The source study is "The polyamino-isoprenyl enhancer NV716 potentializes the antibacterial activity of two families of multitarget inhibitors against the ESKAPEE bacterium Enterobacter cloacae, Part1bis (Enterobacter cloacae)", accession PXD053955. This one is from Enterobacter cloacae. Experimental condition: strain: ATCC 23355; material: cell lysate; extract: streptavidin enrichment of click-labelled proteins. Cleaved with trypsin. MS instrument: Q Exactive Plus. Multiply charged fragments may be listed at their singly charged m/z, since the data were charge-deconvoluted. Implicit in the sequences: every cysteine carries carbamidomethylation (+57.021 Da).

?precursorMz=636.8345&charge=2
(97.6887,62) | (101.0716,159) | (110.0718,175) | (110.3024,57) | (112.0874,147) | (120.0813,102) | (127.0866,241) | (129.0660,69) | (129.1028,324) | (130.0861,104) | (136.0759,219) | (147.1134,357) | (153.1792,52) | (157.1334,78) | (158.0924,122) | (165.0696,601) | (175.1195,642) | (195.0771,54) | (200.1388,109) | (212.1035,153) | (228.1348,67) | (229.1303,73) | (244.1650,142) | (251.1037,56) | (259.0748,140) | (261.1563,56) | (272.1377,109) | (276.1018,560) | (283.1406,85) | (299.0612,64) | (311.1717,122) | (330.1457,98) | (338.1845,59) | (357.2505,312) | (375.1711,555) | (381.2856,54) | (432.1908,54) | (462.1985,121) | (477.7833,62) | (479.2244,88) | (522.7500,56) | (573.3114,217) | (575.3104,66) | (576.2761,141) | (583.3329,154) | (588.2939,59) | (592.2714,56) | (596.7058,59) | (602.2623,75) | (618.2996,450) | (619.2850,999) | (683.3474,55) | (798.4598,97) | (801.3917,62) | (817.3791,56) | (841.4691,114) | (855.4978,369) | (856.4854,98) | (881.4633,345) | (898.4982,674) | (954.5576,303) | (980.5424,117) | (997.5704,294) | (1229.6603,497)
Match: M[Oxidation]QVGPK[Carbamyl]SEPIK - fairly confident
Mods: oxidation on M1 and carbamylation on K6
Calculated mass: 1271.6544 Da
Error: +0.1 ppm
Neutral mass: 1271.654 Da
Residues whose order the peaks leave open: M1-Q2, P5-E8, P9-I10
What each peak is: 101.07 is Imm-Q, 129.10 is y1-18, 130.09 is y1-17, 147.11 is y1, 212.10 is b2-64, 259.07 is b2-17, 276.10 is b2, 311.17 is b3-64, 357.25 is y3, 375.17 is b3, 432.19 is b4, 898.50 is y8, 980.54 is y9-17, 997.57 is y9